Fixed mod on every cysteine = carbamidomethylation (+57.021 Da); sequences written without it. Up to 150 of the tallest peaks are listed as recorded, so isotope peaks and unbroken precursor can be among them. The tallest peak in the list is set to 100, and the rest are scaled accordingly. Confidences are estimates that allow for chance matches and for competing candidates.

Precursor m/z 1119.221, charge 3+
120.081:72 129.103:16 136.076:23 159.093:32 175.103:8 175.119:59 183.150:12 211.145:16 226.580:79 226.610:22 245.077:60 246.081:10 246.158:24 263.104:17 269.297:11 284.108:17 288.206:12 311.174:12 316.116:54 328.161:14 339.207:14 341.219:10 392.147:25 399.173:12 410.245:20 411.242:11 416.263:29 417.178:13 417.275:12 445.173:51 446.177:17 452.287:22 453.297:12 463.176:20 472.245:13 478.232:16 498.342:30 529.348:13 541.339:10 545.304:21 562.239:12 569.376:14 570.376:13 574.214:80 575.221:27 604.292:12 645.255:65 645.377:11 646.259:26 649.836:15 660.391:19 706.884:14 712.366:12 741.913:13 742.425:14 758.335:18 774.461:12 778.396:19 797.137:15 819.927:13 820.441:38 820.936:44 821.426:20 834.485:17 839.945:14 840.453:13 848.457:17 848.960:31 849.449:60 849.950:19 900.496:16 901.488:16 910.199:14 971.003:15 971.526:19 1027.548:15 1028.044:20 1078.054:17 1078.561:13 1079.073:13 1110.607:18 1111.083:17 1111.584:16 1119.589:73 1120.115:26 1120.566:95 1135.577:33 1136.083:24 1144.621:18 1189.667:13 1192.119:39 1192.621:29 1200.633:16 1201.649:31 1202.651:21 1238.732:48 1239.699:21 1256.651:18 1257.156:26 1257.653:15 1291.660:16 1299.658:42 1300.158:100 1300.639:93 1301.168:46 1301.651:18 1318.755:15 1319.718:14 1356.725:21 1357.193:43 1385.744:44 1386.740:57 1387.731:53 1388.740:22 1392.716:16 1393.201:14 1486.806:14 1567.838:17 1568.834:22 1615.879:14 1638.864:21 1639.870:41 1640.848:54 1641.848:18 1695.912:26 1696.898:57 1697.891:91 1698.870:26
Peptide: [-17.0265]-QAFDEAISELDTLNEESYKDSTLIMQLLR
Certainty: 90%
PTMs: cyclisation to pyroglutamate on the N-terminus | Formula: C146H231N35O53S | Monoisotopic mass: 3354.6177 Da | Share of listed intensity explained: 29% | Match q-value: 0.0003 | Stretches of unproven order: Q1-D4, S8-E15, S17-K19, D20-I24, Q26-L27
Marked peaks:
* 1300.158 = y22 2+ isotope
* 1697.891 = y14 isotope
* 574.214 = b5
* 120.081 = immonium F
* 645.255 = b6
* 175.119 = y1
* 1696.898 = y14
* 316.116 = internal-DEA
* 445.173 = b4
* 1299.658 = y22 2+
* 848.960 = y14 2+
* 575.221 = b5 isotope
* 646.259 = b6 isotope
* 392.147 = internal-FDE
* 136.076 = immonium Y
* 1568.834 = y13 isotope
* 660.391 = y5
* 758.335 = b7
* 446.177 = b4 isotope
* 1567.838 = y13
* 839.945 = y14-H2O 2+
* 1189.667 = y10
* 529.348 = y4
* 417.178 = a4
* 840.453 = y14-H2O 2+ isotope
* 288.206 = y2

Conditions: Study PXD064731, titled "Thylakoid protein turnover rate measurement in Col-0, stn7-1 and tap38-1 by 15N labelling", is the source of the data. The sample was sourced from Arabidopsis thaliana. The sample: strain: Col-0; genotype: wild type; treatment: 15N metabolic labelling. Digestion was done with trypsin. These are HCD spectra acquired on Orbitrap Exploris 240.